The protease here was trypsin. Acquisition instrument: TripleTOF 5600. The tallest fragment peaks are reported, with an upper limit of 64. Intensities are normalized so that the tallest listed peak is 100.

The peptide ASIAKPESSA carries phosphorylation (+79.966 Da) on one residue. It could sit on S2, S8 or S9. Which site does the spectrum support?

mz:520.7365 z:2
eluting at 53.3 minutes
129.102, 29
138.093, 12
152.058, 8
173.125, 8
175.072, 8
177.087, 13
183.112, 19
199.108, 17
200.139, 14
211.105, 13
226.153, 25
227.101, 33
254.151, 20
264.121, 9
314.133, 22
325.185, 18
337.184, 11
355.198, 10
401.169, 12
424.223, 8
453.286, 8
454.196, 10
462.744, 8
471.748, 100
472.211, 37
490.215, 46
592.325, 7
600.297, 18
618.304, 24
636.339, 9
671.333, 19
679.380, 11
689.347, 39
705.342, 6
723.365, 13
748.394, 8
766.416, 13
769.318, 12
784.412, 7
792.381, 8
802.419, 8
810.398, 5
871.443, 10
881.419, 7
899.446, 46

S2 accounts for y5 at 490.215, y6 at 618.304 and y7 at 689.347, which S8 cannot do. Judged by y5 at 490.215, y6 at 618.304 and y7 at 689.347, the fit is to S2 and not to S9. Site: S2. Peptide: AS(ph)IAKPESSA.

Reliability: near certain
Ions assigned: {"precursor-H3PO4^2": 471.748, "y5": 490.215, "y7": 689.347, "y5-H2O": 472.211, "internal PE": 227.101, "internal KP": 226.153, "y6": 618.304, "internal PES": 314.133, "b3-H3PO4": 254.151, "y7-H2O": 671.333, "b4-H3PO4": 325.185, "y6-H2O": 600.297, "internal PE-CO": 199.108, "internal AK": 200.139, "b8-H3PO4": 766.416, "y2": 177.087, "internal PESS": 401.169, "internal KPE-H2O": 337.184, "b7-H3PO4": 679.380, "internal KPE": 355.198, "y9-H3PO4": 871.443, "y3": 264.121, "internal SS": 175.072, "b5-H3PO4": 453.286, "y8": 802.419, "y8-H2O": 784.412}